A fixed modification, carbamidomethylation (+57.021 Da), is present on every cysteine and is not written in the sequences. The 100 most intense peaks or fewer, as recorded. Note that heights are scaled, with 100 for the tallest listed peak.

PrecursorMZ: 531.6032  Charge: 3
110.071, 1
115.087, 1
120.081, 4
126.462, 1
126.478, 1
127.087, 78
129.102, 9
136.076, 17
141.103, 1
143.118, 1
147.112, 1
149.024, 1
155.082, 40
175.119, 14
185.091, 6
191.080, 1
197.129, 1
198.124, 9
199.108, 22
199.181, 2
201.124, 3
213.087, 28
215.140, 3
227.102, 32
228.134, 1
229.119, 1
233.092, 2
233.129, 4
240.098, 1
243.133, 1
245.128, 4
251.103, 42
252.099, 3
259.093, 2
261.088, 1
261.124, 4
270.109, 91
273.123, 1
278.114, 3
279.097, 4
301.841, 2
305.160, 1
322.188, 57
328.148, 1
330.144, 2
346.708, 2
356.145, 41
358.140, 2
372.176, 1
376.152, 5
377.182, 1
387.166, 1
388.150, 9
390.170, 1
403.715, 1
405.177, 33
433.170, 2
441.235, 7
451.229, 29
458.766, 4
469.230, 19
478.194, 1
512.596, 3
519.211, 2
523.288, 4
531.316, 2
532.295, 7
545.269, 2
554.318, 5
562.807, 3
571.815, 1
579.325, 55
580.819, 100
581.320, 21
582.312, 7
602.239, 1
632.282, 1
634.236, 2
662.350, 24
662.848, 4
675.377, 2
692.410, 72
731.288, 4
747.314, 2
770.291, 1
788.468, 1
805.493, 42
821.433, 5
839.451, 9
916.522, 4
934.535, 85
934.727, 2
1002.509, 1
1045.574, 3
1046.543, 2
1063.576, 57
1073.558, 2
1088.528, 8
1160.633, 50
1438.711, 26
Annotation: 580.82 (y9²⁺) | 270.11 (b3) | 934.54 (y7) | 127.09 (a2) | 692.41 (y5) | 1063.58 (y8) | 322.19 (y2) | 579.33 (y4) | 1160.63 (y9) | 251.10 (internal DY-CO) | 805.49 (y6) | 356.15 (internal PEE) | 155.08 (b2) | 405.18 (a4) | 227.10 (internal PE) | 451.23 (y3) | 213.09 (internal PD) | 1438.71 (y11) | 662.35 (y10²⁺) | 199.11 (internal PE-CO) | 581.32 (y9²⁺ M+1) | 469.23 (internal PEEI) | 136.08 (Imm-Y) | 175.12 (y1) | 582.31 (internal PEEIL) | 185.09 (internal PD-CO) | 376.15 (internal PDY) | 523.29 (y8-H2O²⁺) | 279.10 (internal DY) | 662.85 (y10²⁺ M+1) | 120.08 (Imm-F) | 916.52 (y7-H2O) | 233.13 (internal YP-CO) | 261.12 (internal YP) | 458.77 (y7-H2O²⁺) | 731.29 (internal PDYPEE) | 1045.57 (y8-H2O) | 215.14 (internal EI-CO) | 512.60 (y12³⁺) | 252.10 (b3-H2O) | 675.38 (y5-NH3) | 519.21 (internal YPEE) | 259.09 (internal EE) | 1046.54 (y8-NH3) | 433.17 (b4) | 346.71 (y5²⁺) | 305.16 (y2-NH3) | 243.13 (internal EI) | 788.47 (y6-NH3) | 571.82 (y9-H2O²⁺) | 372.18 (internal EEI)
Best match: GPDYPEEILKEFR, firm, 99%
PTMs: none | Monoisotopic mass: 1591.7882 Da | Error: -0.3 ppm | Bond coverage: 12 of 12 | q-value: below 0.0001 | Protein match: BTB domain transcription factor (SMACR_00291, A0A8S9A470) | Observed mass: 1591.788 Da

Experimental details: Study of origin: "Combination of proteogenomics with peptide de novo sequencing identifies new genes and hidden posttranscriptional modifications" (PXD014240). The sample was sourced from Sordaria macrospora. The sample was digested using trypsin.